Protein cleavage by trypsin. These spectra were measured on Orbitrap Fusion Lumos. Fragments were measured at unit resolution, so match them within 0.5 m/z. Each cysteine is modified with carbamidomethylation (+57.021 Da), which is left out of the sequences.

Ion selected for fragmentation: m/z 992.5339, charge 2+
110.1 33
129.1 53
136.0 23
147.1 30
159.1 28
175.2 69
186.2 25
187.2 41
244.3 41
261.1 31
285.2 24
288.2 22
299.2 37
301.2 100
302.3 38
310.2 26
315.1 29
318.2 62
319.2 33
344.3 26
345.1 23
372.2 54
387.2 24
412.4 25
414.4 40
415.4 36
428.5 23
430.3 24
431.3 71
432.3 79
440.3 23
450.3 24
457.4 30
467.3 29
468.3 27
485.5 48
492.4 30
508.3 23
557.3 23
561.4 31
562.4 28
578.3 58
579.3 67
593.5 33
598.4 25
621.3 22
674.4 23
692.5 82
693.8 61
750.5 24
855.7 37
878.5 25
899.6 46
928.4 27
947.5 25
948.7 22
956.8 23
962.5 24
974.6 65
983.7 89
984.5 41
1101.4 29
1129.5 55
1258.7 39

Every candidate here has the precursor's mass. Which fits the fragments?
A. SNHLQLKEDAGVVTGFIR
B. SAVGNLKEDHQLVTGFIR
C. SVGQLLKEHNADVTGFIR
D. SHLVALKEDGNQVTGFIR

C. How many b and y ions match? 7 for A, 9 for B, 18 for C and 9 for D.

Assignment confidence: very strong
Fragment annotation: 110.1 [imm. H], 159.1 [a2], 175.2 [y1], 187.2 [b2], 244.3 [b3], 288.2 [y2], 344.3 [a4], 372.2 [b4], 457.4 [a5], 467.3 [b5-H2O], 485.5 [b5], 492.4 [y4], 593.5 [y5], 598.4 [b6], 674.4 [y6-H2O], 692.5 [y6], 693.8 [y12²⁺], 750.5 [y13²⁺], 855.7 [b8], 878.5 [y8], 899.6 [y16²⁺], 983.7 [prec-H2O²⁺], 1129.5 [y10], 1258.7 [y11]